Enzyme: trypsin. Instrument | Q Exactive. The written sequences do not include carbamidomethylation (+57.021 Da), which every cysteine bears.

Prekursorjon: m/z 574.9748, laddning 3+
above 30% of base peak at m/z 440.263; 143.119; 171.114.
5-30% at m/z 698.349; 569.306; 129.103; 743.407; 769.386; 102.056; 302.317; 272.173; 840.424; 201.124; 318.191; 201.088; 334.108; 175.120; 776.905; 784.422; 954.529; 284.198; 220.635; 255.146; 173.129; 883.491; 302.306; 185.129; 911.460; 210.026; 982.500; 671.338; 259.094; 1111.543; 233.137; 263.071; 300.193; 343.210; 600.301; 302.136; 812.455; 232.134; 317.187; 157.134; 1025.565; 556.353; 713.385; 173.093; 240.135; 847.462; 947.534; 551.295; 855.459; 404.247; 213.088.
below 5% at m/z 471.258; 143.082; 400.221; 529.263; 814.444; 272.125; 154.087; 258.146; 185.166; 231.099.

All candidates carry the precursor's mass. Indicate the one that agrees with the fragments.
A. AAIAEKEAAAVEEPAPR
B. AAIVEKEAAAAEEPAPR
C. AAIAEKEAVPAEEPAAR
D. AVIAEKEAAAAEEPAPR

D = AVIAEKEAAAAEEPAPR. A count of matched b and y ions gives 12 for A, 17 for B, 7 for C and 19 for D.

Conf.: 99%
Matched peaks:
175.120	y1
272.173	y2
343.210	y3
440.263	y4
220.635	y4^2
569.306	y5
698.349	y6
769.386	y7
840.424	y8
911.460	y9
982.500	y10
1111.543	y11
776.905	y15^2
171.114	b2
284.198	b3
812.455	b8
883.491	b9
954.529	b10
1025.565	b11
255.146	y2-17
551.295	y5-18
143.119	a2
143.082	int(AA)
157.134	int(IA-28)
173.093	int(AE-28)
185.129	int(IA)
201.088	int(AE)
231.099	int(EE-28)
240.135	int(EK-18)
258.146	int(EK)
259.094	int(EE)
272.125	int(EAA)
400.221	int(KEAA)
102.056	immonium E